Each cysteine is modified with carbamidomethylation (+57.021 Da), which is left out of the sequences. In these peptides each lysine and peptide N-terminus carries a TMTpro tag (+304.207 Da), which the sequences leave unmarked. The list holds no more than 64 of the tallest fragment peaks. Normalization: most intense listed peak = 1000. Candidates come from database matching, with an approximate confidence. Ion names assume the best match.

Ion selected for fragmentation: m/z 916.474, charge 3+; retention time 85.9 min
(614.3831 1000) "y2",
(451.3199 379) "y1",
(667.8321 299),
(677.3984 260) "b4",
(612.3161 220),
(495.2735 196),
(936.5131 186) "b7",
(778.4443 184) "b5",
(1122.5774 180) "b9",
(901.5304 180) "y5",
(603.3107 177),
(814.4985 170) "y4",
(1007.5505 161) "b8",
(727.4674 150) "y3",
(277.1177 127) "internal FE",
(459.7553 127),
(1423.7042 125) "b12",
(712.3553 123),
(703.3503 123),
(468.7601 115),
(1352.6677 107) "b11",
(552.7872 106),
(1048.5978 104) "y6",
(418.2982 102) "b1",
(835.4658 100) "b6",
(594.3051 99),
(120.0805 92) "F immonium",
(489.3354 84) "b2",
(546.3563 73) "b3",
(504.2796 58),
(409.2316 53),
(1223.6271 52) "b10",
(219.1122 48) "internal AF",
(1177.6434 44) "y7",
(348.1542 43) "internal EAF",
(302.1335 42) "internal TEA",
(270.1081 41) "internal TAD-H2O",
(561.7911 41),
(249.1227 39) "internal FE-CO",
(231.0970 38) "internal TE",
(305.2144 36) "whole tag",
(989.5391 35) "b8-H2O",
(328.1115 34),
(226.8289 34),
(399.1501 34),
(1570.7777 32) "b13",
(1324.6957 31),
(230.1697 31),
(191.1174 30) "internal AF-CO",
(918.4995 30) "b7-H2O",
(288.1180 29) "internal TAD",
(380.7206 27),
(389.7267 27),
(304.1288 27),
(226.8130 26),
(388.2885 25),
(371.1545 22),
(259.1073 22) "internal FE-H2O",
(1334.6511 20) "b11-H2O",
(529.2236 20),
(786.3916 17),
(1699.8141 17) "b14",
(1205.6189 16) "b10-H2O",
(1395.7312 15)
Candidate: LAGMTGTADTEAFEFSSIYK
Confidence: 0.99
Other contenders: none
Molecular formula: C111[13C]14H193N23[15N]4O39S
Intensity explained: 68%
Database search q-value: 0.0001
Observed mass: 2746.400 Da

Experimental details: Digestion: trypsin. Acquisition was done on Orbitrap Fusion Lumos.